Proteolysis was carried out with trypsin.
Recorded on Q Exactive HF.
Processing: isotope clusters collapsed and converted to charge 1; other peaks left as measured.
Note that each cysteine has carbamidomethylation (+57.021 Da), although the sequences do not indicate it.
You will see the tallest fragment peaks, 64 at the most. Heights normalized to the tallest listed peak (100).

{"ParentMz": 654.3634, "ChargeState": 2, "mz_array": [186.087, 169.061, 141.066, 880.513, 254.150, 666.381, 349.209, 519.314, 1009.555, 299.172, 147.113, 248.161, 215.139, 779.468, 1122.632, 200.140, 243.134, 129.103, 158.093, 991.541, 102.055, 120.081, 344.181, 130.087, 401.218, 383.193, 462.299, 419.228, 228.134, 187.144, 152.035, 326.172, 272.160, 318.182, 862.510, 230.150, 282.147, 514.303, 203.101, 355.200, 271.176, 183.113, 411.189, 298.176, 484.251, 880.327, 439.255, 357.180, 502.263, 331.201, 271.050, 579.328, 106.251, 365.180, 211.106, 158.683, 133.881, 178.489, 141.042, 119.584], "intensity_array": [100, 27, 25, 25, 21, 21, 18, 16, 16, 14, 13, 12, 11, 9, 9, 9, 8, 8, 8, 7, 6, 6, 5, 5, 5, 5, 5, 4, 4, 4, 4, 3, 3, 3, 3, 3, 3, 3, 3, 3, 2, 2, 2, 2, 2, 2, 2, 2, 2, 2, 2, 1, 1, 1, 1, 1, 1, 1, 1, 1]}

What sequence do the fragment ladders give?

The precursor is at m/z 654.3634, its charge is 2+, and its neutral mass is 1306.712 Da.

Beginning at water plus a proton (19.018), read the y ions from the C-terminus:
y1 147.113: +128.095 = K
y2 248.161: +101.048 = T
y3 349.209: +101.048 = T
y4 462.299: +113.090 = L/I
y5 519.314: +57.015 = G
y6 666.381: +147.067 = F
y7 779.468: +113.087 = L/I
y8 880.513: +101.045 = T
y9 1009.555: +129.042 = E
y10 1122.632: +113.077 = L/I
How far from the last y ion to MH+? 185.09 = a gap that could be A + N, or G + Q

b ions in order from the N-terminus, measured from a proton (1.007):
b2 186.087: +185.080 = a gap that could be A + N, or G + Q
b3 299.172: +113.085 = L/I

Reading, N- to C-terminus: (185.080 Da)LETLFGLTTK (unresolved stretches are given as masses). L is written for L/I.

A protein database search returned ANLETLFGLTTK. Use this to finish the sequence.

185.080 = AN (calculated 185.080)
Its calculated mass is 1306.713 Da, and the precursor gives 1306.712.

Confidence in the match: high
What each peak is: [(102.055, "imm(E)"), (120.081, "imm(F)"), (129.103, "y1-H2O"), (130.087, "y1-NH3"), (147.113, "y1"), (158.093, "a2"), (169.061, "b2-NH3"), (186.087, "b2"), (187.144, "internal TL-CO"), (200.140, "internal NL-CO"), (203.101, "internal TT"), (215.139, "internal TL"), (228.134, "internal NL"), (230.150, "y2-H2O"), (243.134, "internal LE"), (248.161, "y2"), (254.150, "internal GLT-H2O"), (271.176, "a3"), (272.160, "internal GLT"), (282.147, "b3-NH3"), (299.172, "b3"), (318.182, "internal LFG"), (326.172, "internal LET-H2O"), (331.201, "y3-H2O"), (344.181, "internal LET"), (349.209, "y3"), (357.180, "internal NLE"), (411.189, "b4-NH3"), (419.228, "internal TLFG"), (462.299, "y4"), (519.314, "y5"), (666.381, "y6"), (779.468, "y7"), (862.510, "y8-H2O"), (880.513, "y8"), (991.541, "y9-H2O"), (1009.555, "y9"), (1122.632, "y10")]